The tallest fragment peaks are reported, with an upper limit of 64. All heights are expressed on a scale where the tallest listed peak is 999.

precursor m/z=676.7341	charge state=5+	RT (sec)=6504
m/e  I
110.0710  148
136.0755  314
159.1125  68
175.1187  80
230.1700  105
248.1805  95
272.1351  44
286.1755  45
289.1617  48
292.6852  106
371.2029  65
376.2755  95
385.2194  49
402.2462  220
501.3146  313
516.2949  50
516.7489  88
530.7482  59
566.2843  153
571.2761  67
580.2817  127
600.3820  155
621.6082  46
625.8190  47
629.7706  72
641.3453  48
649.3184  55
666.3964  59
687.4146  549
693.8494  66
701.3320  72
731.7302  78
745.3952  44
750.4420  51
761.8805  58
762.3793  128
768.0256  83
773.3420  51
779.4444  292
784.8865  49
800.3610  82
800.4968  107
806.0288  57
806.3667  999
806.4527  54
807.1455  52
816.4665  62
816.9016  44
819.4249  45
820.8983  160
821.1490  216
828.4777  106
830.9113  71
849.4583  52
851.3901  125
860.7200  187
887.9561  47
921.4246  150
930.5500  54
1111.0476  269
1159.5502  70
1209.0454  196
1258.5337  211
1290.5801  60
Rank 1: VGSK[TMT6plex]C[Carbamidomethyl]C[Carbamidomethyl]THPEAERLSC[Carbamidomethyl]AEDYLSVVLNR (90%)
Mods: a TMT 6/10/11-plex tag on K4, carbamidomethylation on C5, carbamidomethylation on C6 and carbamidomethylation on C16; Chemical formula: C138[13C]4H232N41[15N]O47S3; Matched intensity: 56%; Bond coverage: 11 of 26; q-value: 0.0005
Identified fragments: 175.1187 (y1 +R), 289.1617 (y2 +N), 402.2462 (y3 +L), 501.3146 (y4 +V), 600.3820 (y5 +V), 687.4146 (y6 +S), 800.4968 (y7 +L), 1111.0476 (y19^2+), 1159.5502 (b8), 580.2817 (b8^2+), 701.3320 (b16^3+), 768.0256 (b18^3+ +AE), 1209.0454 (b19^2+ +D), 806.3667 (b19^3+), 1290.5801 (b20^2+ +Y), 860.7200 (b20^3+), 272.1351 (y2-NH3), 385.2194 (y3-NH3), 292.6852 (b4-NH3^2+), 571.2761 (b8-H2O^2+), 286.1755 (int(SVV)), 110.0710 (imm. H), 136.0755 (imm. Y), 230.1700 (intact tag)

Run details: Taxonomy: Felis catus. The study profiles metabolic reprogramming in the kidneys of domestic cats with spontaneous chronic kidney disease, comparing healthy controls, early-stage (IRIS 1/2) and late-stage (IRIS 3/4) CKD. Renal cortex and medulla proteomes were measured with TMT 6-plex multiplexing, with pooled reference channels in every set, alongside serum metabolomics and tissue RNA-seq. Protein digestion was performed with trypsin. Instrument | Orbitrap Fusion Lumos.